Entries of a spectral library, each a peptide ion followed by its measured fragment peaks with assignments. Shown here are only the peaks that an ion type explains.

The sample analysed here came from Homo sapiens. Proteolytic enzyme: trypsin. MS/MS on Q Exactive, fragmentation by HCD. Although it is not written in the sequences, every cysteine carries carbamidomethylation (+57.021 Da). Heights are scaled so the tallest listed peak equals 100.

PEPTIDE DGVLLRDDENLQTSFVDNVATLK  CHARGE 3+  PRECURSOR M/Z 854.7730
101.071	13	imm(Q)
120.081	29	imm(F)
129.102	21	y1-18
130.086	8	y1-17
147.112	17	y1
212.103	8	internal QT-18
230.113	6	internal QT
242.150	9	internal LQ
244.129	9	a3
260.197	12	y2
272.124	31	b3
329.145	6	internal VDN
361.244	19	y3
385.206	10	b4
432.281	22	y4
531.349	6	y5
564.270	13	b10^2+
620.812	22	b11^2+
645.391	19	y6
652.847	8	y12-18^2+
654.392	6	b6
726.357	7	b13-18^2+
735.363	7	b13^2+
760.419	52	y7
859.487	54	y8
884.445	14	b8
1006.554	44	y9
1013.483	27	b9
1093.588	48	y10
1099.536	5	a10
1109.522	6	b10-18
1110.510	11	b10-17
1127.529	100	b10
1194.633	58	y11
1212.620	26	a11
1240.615	54	b11
1304.688	6	y12-18
1305.669	10	y12-17
1322.690	9	y12
1368.674	21	b12
Posterior probability: 99%

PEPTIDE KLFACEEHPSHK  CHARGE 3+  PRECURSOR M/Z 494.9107
101.107	5	a1
102.055	5	imm(E)
110.071	36	imm(H)
120.081	17	imm(F)
129.102	100	y1-18
130.086	16	y1-17
147.113	23	y1
242.186	5	b2
450.244	6	y4-18
468.255	15	y4
512.217	7	y8^2+
538.730	6	y9-18^2+
547.736	6	y9^2+
605.312	2	y5
612.266	5	y10-18^2+
621.270	12	y10^2+
677.811	8	y11^2+
734.359	4	y6
1023.430	7	y8
1094.468	9	y9
Posterior probability: 99%

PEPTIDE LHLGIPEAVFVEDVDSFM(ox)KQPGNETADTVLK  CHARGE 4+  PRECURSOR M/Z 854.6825
120.081	86	imm(F)
129.102	13	y1-18
147.113	8	y1
219.149	24	internal VF-28
227.102	8	internal PE
229.118	6	internal VE
247.144	17	internal VF
251.150	22	b2
260.197	15	y2
276.137	10	internal M(ox)K
298.139	16	internal PEA
344.145	10	internal VED
364.233	12	b3
397.208	7	internal GIPE
398.166	6	internal PGNE
416.239	23	b8^2+
421.255	22	b4
460.312	17	y4
465.773	17	b9^2+
491.213	11	internal FVED
506.344	18	a5
534.339	67	b5
539.308	17	b10^2+
572.794	25	y11^2+
575.340	10	y5
588.842	7	b11^2+
646.376	11	y6
710.875	5	b13^2+
747.423	19	y7
760.434	19	b7
831.470	65	b8
876.466	10	y8
891.439	10	y16^2+
916.953	6	y17-64^2+
930.538	92	b9
948.952	17	y17^2+
990.506	11	y9
998.482	12	y18^2+
1024.000	7	y19-64^2+
1047.528	14	y10
1056.000	11	y19^2+
1077.606	39	b10
1088.526	6	y20-64^2+
1089.022	11	y20-64^2+ iso1
1112.016	10	y20-17^2+
1120.521	14	y20^2+
1126.571	6	y11-18
1127.559	9	y11-17
1144.581	100	y11
1170.054	9	y21^2+
1176.673	10	b11
1243.588	7	y22^2+
1255.616	12	y12-17
1272.644	8	y12
1420.748	7	b13
Posterior probability: 99%

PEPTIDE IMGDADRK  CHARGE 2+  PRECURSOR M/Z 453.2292
104.053	9	imm(M)
129.102	8	y1-18
130.086	1	y1-17
147.113	2	y1
189.069	1	internal MG
217.137	56	a2
245.131	7	b2
286.187	2	y2-17
303.214	12	y2
304.096	2	internal MGD
331.166	6	y6^2+
343.172	1	internal ADR
396.686	14	y7^2+
418.241	3	y3
471.266	1	y4-18
472.250	1	y4-17
489.277	24	y4
604.303	7	y5
643.314	6	y6-18
644.298	3	y6-17
661.325	100	y6
774.354	3	y7-18
775.341	2	y7-17
792.365	59	y7
Posterior probability: 99%

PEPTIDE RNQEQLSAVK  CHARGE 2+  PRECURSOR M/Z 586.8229
101.071	2	imm(Q)
129.102	32	y1-18
130.086	32	y1-17
147.113	54	y1
159.076	2	internal SA
228.170	3	y2-18
246.181	27	y2
271.152	2	b2
317.218	10	y3
328.659	12	b5^2+
376.688	2	b6-17^2+
385.200	9	b6^2+
399.212	3	b3
404.250	10	y4
419.711	27	b7-18^2+
428.717	15	b7^2+
455.230	8	b8-18^2+
464.236	3	b8^2+
517.333	3	y5
528.251	13	b4
577.816	8	precursor-18^2+
578.310	16	precursor-17^2+
639.282	2	b5-17
645.392	2	y6
656.310	33	b5
741.398	10	a6
752.366	2	b6-17
769.394	19	b6
828.431	5	a7
838.415	19	b7-18
856.425	23	b7
899.467	35	a8
909.452	4	b8-18
910.438	7	b8-17
927.462	100	b8
998.536	45	a9
1009.508	3	b9-17
1016.533	3	y9
1026.531	51	b9
Posterior probability: 99%

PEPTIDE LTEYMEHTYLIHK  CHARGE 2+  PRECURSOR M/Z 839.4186
102.055	6	imm(E)
110.071	100	imm(H)
129.102	22	y1-18
130.086	10	y1-17
136.076	14	imm(Y)
147.113	18	y1
187.144	20	a2
197.128	34	b2-18
215.139	19	b2
231.097	9	internal TE
251.150	11	internal IH
265.118	7	internal TY
266.161	41	y2-18
284.171	71	y2
293.113	8	internal EY
326.171	36	b3-18
344.181	17	b3
394.161	12	internal TEY
397.255	16	y3
456.258	6	y7^2+
479.249	9	a4
507.244	12	b4
510.339	10	y4
515.261	8	internal HTYL
658.825	7	y10-18^2+
667.830	18	y10^2+
673.402	16	y5
723.349	10	y11-18^2+
732.352	13	y11^2+
773.867	6	y12-18^2+
774.448	26	y6
782.875	19	y12^2+
830.411	17	precursor-18^2+
876.386	10	a7
893.496	9	y7-18
904.385	14	b7
911.508	37	y7
987.421	7	b8-18
1005.431	18	b8
1022.541	10	y8-18
1040.550	32	y8
1150.485	19	b9-18
1168.496	26	b9
1171.590	30	y9
1253.590	6	a10
1263.569	12	b10-18
1281.580	56	b10
1334.655	21	y10
1376.650	9	b11-18
1394.665	38	b11
1463.697	14	y11
Posterior probability: 99%